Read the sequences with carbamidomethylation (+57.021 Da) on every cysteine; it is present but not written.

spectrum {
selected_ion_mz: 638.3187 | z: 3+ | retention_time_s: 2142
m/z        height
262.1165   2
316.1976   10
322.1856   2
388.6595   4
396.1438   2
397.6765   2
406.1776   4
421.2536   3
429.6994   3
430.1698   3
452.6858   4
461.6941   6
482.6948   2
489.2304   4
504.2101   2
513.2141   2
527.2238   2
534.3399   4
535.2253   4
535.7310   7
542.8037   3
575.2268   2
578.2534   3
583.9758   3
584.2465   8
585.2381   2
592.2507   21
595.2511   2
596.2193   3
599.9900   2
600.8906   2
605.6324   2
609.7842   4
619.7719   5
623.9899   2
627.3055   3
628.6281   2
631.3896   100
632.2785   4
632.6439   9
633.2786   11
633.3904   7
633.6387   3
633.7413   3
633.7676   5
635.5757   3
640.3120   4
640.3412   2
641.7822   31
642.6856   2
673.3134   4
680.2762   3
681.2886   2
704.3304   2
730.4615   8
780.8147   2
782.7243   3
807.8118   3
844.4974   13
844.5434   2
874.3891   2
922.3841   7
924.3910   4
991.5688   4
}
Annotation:
| m/z | ion |
|---|---|
| 322.19 | y2+ +FR |
| 421.25 | y3+ +V |
| 534.34 | y4+ +I |
| 631.39 | y5+ +P |
| 316.20 | y5++ |
| 730.46 | y6+ +V |
| 844.50 | y7+ +N |
| 991.57 | y8+ +F |
| 680.28 | b5+ |
| 922.38 | b8+ +GGQ |
| 461.69 | b8++ |
| 535.23 | b9++ +F |
| 592.25 | b10++ +N |
| 641.78 | b11++ +V |
| 388.66 | b7-H2O++ |
| 452.69 | b8-H2O++ |
| 633.28 | b11-NH3++ |
| 632.64 | precursor-NH3+++ |
| 262.12 | internal FN |
Assignment: M[Oxidation]RQM[Oxidation]TGGQFNVPIVFR [secure, 99%]
Mods: oxidation on M1 and oxidation on M4 | Monoisotopic mass: 1911.9448 Da | Error: -5.5 ppm | Bonds covered: 8 of 15 | Protein match: Pyruvate dehydrogenase E1 component beta subunit (pdhB, A0A1G5AXS6) | Residues: 101-116 | Observed mass: 1911.934 Da

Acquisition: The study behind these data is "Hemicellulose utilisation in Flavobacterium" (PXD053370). Sample species: Flavobacterium sp. F52. Sample details: material: whole cells; medium: minimal A medium with glucose. The enzyme used for digestion was trypsin. Spectra were acquired on Orbitrap Fusion.